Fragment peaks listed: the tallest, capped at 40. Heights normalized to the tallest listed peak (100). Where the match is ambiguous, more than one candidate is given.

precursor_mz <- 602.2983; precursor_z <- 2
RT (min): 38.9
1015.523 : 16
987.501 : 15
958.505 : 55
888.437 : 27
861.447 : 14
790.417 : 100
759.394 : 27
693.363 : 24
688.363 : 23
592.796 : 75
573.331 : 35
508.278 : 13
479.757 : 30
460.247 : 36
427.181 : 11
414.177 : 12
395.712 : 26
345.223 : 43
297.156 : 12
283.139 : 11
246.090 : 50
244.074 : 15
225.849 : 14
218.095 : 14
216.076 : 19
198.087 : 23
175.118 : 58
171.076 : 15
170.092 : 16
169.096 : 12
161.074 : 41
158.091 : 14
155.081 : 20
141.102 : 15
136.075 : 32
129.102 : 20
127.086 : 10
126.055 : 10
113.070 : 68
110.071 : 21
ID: (+57.02)-MGPAPGQGLYR (confidence 70%); alternatively M(+57.02)GPAPGQGLYR (confidence 20%)
The site of the modification is ambiguous.
Protein match: SWI/SNF-related matrix-associated actin-dependent regulator of chromatin subfamily D member 1 (SMARCD1, Q96GM5)
Taxon: Homo sapiens
Ion assignments for the first candidate: [(175.12, "y1+"), (508.28, "y4+"), (693.36, "y6+"), (790.42, "y7+"), (395.71, "y7++"), (861.45, "y8+"), (958.51, "y9+"), (479.76, "y9++"), (1015.52, "y10+"), (246.09, "b2+"), (414.18, "b4+"), (158.09, "y1-NH3+"), (161.07, "a1+"), (218.10, "a2+"), (127.09, "internal GP-CO"), (141.10, "internal PA-CO"), (155.08, "internal GP"), (169.10, "internal PA"), (283.14, "internal PGQ"), (136.08, "immonium Y")]

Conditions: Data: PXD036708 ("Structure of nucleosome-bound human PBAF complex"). Sample organism: Homo sapiens. Sample conditions: strain: Expi293F; material: purified recombinant PBAF complex bound to acetylated nucleosome; treatment: DSS cross-linking with ADP-BeF3. For digestion, trypsin was used. Data were collected with HCD fragmentation on Q Exactive.